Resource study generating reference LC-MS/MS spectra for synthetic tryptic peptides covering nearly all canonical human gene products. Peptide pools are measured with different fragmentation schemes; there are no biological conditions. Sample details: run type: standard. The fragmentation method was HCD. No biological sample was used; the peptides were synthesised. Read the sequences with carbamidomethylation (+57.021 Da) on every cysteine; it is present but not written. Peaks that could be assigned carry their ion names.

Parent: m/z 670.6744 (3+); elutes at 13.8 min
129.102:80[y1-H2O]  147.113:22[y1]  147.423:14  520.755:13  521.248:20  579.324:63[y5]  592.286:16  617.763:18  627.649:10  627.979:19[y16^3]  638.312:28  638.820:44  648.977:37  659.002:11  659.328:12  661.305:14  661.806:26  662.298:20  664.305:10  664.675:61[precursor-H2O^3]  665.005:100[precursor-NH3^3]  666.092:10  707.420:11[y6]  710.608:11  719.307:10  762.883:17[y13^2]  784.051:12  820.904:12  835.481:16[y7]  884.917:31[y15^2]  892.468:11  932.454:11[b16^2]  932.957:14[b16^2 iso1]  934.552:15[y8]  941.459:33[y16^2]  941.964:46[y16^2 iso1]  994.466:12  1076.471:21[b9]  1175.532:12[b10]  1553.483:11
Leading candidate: KLEDTNCSQVQKPPTHK, almost certain
Theoretical neutral mass: 2009.0000 Da
Explained intensity: 60%
Bonds covered: 8 of 16
Neutral mass: 2009.001 Da